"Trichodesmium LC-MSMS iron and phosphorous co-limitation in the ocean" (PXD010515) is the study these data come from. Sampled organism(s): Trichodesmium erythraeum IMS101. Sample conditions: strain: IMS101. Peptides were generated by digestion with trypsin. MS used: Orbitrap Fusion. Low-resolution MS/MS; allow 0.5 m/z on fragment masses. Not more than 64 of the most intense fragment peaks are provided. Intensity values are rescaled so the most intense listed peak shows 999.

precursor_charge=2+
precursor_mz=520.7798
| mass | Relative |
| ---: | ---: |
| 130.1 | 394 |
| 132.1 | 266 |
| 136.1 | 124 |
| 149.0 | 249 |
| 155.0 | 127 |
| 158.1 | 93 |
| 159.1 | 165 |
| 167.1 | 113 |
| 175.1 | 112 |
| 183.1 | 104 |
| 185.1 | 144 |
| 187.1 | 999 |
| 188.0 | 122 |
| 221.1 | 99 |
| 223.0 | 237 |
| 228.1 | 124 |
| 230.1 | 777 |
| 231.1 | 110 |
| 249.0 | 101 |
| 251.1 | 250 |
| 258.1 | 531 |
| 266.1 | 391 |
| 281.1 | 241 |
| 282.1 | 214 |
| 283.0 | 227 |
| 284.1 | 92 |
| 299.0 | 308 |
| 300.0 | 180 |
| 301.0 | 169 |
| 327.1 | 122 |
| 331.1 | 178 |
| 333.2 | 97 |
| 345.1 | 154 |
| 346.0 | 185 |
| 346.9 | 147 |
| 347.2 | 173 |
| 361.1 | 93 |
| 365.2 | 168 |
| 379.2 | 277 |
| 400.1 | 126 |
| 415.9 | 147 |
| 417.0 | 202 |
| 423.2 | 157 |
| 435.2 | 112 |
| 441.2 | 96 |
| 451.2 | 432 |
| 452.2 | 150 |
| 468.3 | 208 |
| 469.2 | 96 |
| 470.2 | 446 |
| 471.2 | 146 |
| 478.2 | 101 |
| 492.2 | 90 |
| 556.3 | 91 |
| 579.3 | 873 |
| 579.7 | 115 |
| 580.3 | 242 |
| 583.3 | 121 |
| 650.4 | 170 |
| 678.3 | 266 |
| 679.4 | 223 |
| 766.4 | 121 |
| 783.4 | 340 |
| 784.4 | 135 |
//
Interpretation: AWSLIHQVS
Certainty: firm
Competing matches: none
Molecular formula: C48H73N13O13; Theoretical neutral mass: 1039.5451 Da; Precursor mass error: -0.0 ppm; Cleavages seen: 5 of 8; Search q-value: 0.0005; Precursor neutral mass: 1039.545 Da; Residues whose order the peaks leave open: A1-W2, Q7-S9
Explained peaks: a2 (230.1), b2 (258.1), y4 (470.2), y7 (783.4), immonium W (159.1), b3 (345.1), y4 iso1 (471.2), y7 iso1 (784.4), b3-18 (327.1), y5 (583.3), y3 (333.2)